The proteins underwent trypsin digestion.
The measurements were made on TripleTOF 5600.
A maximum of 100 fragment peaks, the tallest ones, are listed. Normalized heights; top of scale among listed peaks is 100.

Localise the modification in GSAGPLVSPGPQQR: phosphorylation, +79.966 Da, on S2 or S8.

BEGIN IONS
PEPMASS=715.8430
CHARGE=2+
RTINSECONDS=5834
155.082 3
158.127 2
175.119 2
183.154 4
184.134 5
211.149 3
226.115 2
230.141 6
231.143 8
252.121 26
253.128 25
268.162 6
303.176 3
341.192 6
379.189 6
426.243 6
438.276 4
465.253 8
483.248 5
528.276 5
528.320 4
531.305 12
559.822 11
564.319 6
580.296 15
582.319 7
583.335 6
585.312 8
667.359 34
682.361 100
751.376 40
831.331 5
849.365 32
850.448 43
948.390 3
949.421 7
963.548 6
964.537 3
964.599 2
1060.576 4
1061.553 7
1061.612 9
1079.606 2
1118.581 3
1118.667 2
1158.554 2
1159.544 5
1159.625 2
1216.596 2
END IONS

The evidence from b6 at 483.248, b7 at 582.319 and y7 at 849.365 fits S8 and not S2. The modification sits at S8, so the peptide is GSAGPLVS[Phospho]PGPQQR.

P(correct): 99%
Matched peaks: 682.36 (y6) | 850.45 (y8-98) | 751.38 (y7-98) | 849.37 (y7) | 465.25 (b6-18) | 585.31 (y5) | 582.32 (b7) | 963.55 (y9-98) | 268.16 (internal-GPL) | 564.32 (b7-18) | 483.25 (b6) | 1060.58 (y10-98) | 303.18 (y2) | 155.08 (internal-GP) | 175.12 (y1) | 1158.55 (y10)